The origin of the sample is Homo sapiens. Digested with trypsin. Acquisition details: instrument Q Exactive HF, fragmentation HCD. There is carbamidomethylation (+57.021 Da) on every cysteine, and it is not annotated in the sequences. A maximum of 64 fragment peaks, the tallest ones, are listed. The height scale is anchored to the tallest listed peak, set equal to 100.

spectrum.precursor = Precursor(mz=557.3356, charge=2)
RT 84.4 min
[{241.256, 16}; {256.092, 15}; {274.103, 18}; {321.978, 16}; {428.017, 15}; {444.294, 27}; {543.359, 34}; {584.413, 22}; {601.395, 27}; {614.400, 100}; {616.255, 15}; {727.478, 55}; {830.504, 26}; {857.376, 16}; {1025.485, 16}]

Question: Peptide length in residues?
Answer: Residues: 10.

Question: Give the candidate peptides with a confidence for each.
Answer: ADSLLAVVK(ac)R 0.99

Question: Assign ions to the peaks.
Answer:
b3-H2O	256.09
b3	274.10
y3	444.29
y4	543.36
y5	614.40
y6	727.48

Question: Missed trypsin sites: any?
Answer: None.